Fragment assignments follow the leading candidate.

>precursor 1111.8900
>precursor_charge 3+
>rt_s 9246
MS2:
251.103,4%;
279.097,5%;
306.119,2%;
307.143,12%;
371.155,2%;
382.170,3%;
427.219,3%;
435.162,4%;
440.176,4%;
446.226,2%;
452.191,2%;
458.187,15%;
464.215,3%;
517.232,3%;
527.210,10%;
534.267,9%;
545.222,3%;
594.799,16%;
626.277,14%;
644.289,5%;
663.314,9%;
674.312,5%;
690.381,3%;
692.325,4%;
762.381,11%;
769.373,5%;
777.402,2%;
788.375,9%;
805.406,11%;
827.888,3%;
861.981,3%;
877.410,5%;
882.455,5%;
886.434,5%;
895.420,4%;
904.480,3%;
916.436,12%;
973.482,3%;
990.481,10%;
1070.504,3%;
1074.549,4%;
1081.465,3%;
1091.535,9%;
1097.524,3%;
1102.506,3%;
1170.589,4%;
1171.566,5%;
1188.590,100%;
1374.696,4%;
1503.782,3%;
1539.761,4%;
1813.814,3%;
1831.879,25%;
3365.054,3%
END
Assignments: 251.103: a2, 279.097: b2, 307.143: y2, 427.219: internal PTLD, 458.187: internal DVEN, 464.215: internal YVNS, 534.267: y4, 545.222: internal PGTSDS, 594.799: y10²⁺, 663.314: y5, 674.312: b6-H2O, 692.325: b6, 762.381: y6, 788.375: b7-NH3, 805.406: b7, 877.410: y7, 904.480: b8, 916.436: y17²⁺, 973.482: y8-NH3, 990.481: y8, 1091.535: y9, 1170.589: y10-H2O, 1171.566: y10-NH3, 1188.590: y10, 1374.696: y12, 1831.879: y17
Possible sequences:
  DYVNSLLVQGGVGSLPGTSDSVPTLDVENIC[Carbamidomethyl]K [90%]
Modifications: carbamidomethylation on C31; Molecular formula: C143H233N37O52S; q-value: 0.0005; From protein: Lamina-associated polypeptide 2, isoforms alpha/zeta (Tmpo, Q61033); Position in protein: 377-408; Protein's organism: Mus musculus

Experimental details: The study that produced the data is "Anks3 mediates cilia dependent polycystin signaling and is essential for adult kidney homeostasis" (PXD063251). Organism(s): Mus musculus. Sample conditions: strain: Pkd1 flox/flox; Pax8rtTA; TetOCre; material: primary kidney cell culture; extract: anti-Anks3 immunoprecipitate, 75 kDa gel band. Digestion enzyme: trypsin. Spectra from Q Exactive Plus.